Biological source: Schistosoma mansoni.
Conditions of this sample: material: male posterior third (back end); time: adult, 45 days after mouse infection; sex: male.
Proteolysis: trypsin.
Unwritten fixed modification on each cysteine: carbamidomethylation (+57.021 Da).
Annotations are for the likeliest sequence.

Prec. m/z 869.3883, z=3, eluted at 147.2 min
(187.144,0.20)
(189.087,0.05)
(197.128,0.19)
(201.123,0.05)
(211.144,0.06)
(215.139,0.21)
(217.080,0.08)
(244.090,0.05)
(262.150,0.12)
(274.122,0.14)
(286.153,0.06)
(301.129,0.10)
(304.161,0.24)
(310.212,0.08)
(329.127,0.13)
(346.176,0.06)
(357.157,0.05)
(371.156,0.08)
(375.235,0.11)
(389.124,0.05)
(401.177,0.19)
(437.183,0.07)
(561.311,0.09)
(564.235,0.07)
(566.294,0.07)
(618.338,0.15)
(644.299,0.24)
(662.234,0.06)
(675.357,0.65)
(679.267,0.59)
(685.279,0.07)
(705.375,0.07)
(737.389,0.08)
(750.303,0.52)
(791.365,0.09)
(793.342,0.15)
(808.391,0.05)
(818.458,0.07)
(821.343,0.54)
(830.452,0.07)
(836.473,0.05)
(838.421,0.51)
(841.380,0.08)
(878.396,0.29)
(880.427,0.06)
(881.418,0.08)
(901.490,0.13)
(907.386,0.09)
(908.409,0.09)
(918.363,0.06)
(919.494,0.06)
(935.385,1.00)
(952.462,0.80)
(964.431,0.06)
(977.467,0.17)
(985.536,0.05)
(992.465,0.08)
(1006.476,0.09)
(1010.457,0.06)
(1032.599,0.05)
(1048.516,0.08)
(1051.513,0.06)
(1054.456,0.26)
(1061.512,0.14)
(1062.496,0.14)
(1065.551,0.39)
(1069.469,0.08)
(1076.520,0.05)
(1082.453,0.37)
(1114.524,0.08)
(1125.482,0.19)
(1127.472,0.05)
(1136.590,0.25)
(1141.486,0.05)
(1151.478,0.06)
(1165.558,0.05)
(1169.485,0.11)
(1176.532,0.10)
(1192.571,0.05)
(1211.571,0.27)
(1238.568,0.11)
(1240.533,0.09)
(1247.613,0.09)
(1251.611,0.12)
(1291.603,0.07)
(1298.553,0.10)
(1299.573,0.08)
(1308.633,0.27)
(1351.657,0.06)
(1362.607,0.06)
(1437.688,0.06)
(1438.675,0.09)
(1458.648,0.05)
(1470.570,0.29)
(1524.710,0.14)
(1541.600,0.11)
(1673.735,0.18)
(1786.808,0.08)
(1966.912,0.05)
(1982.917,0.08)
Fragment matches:
y2 262.150
y3 375.235
y4 561.311
y5 618.338
y6 675.357
y7 838.421
y8 952.462
y9 1065.551
y10 1136.590
y11 1251.611
y12 1308.633
y13 1437.688
y14 1524.710
b2 286.153
b3 401.177
b4 564.235
b5 679.267
b6 750.303
b7 821.343
b8 935.385
b9 1082.453
b10 1169.485
b13 1470.570
b14 1541.600
y9-NH3 1048.516
y12-NH3 1291.603
b5-NH3 662.234
b8-NH3 918.363
b10-H2O 1151.478
a7 793.342
a8 907.386
a9 1054.456
a10 1141.486
int SE-CO 189.087
int LS 201.123
int SE 217.080
int GGW 301.129
Sequence: REDYDAANFSEGDALNYGGWLSR - 99%
Elemental formula: C113H160N32O40
Theoretical neutral mass: 2605.1470 Da
Bond coverage: 20 of 22
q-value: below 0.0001
Measured neutral mass: 2605.143 Da